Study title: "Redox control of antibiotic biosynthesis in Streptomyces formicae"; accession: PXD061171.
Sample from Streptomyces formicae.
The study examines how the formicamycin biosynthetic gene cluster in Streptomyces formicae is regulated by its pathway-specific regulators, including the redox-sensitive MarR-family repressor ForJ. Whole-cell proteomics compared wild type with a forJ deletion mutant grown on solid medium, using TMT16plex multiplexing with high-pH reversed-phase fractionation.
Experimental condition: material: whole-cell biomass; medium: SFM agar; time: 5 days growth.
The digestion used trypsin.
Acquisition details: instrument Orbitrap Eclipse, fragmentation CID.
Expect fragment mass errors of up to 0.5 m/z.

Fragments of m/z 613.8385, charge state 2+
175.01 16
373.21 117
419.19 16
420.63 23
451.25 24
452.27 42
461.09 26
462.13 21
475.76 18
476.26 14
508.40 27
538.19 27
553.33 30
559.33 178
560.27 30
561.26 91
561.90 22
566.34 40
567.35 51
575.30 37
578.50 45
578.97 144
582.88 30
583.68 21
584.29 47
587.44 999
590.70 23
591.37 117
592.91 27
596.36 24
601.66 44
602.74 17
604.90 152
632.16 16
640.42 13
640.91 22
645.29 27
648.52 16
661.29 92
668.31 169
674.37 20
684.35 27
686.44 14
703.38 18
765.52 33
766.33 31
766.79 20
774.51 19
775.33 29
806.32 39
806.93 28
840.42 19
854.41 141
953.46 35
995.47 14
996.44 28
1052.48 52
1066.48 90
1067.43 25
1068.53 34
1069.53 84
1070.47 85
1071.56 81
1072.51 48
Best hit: [+304.2071]-FTDADVVR
Probability correct: 0.55
Close rivals: [+304.2071]-TFDADVVR [0.40]
The evidence is split between these peptides.
Peak annotations, assuming the first: y3 = 373.21; y5 = 559.33; y6 = 674.37; y7 = 775.33; b1 = 452.27; b2 = 553.33; b3 = 668.31; b5 = 854.41; b6 = 953.46; b7 = 1052.48; p-H2O++ = 604.90; y5 isotope = 560.27